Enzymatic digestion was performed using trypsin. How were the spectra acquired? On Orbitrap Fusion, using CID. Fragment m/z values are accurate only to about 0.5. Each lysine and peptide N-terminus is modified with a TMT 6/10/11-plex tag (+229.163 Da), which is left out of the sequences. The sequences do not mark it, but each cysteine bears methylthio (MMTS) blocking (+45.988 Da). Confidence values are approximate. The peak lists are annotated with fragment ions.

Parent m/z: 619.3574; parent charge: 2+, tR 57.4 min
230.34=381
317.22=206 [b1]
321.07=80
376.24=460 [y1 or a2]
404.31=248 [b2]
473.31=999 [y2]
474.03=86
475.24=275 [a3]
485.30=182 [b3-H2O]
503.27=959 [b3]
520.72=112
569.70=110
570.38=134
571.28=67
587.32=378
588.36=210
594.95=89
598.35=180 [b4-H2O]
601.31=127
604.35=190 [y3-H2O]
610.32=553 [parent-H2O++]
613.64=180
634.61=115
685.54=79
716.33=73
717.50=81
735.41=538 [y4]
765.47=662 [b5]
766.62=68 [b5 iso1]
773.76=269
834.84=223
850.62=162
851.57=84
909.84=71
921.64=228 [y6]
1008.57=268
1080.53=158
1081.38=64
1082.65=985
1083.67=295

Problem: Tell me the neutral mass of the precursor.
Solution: 1236.700 Da, which is the difference m/z − 1.00728 multiplied by 2.

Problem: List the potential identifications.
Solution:
  SSVLCPK | very high, 98%